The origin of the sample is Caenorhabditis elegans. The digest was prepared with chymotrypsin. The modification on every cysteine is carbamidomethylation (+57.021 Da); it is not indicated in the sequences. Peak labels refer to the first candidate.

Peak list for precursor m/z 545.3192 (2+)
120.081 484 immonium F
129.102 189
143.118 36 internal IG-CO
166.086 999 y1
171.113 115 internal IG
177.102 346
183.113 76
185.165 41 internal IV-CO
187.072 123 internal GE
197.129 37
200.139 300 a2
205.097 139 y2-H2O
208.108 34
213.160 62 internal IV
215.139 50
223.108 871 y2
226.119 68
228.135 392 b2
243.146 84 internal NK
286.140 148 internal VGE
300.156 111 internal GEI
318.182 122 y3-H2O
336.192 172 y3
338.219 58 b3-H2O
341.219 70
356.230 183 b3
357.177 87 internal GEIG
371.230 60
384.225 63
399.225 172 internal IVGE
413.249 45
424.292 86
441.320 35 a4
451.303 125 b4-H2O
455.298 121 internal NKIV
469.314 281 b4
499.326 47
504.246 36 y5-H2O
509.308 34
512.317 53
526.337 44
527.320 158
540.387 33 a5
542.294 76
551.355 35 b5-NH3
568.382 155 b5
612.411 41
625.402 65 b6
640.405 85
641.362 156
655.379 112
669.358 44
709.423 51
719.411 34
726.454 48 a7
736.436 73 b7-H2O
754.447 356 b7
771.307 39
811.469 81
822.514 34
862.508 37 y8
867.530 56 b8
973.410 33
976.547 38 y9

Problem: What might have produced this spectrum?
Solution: LNKIVGEIGF
Confidence in the match: secure, 99%

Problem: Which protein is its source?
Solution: Probable citrate synthase, mitochondrial (cts-1, P34575), residues 314 to 323.